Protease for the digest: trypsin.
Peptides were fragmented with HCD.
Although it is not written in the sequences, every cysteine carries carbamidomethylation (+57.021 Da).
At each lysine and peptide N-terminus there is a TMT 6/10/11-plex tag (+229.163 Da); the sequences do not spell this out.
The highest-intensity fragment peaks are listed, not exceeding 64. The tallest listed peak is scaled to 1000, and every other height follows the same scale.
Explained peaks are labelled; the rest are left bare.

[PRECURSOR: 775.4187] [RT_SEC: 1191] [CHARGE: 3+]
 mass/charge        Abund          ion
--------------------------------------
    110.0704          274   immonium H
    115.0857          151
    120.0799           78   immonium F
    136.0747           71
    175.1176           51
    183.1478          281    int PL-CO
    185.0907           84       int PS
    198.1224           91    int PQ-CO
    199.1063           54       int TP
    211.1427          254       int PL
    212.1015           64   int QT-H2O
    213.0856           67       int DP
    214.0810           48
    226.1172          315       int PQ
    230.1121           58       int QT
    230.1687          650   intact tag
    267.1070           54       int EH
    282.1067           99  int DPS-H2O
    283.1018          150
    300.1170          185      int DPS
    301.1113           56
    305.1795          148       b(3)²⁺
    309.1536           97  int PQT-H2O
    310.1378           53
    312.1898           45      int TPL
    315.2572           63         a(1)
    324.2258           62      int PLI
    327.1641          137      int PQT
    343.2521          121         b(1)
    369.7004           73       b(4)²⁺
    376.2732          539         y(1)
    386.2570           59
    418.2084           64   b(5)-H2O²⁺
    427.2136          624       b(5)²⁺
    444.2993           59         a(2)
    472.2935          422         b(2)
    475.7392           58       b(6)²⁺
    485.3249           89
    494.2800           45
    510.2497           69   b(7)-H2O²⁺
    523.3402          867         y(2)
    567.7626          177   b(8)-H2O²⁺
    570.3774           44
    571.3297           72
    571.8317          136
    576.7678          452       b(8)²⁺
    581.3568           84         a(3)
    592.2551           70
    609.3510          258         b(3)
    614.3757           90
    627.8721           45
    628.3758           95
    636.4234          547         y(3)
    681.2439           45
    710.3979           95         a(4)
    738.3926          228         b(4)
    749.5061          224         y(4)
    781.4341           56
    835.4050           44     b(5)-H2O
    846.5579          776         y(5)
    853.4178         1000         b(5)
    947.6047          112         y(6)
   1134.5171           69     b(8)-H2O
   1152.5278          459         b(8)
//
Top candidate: LEHEDPSDPQTPLIFK
Reliability: confident
PTMs: only the fixed ones; Formula: C100[13C]8H168N22[15N]2O32; Theoretical neutral mass: 2323.2466 Da; Cleavages seen: 13 of 15; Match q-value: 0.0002; Neutral mass: 2323.234 Da; Order taken from the database: S7-D8, P9-Q10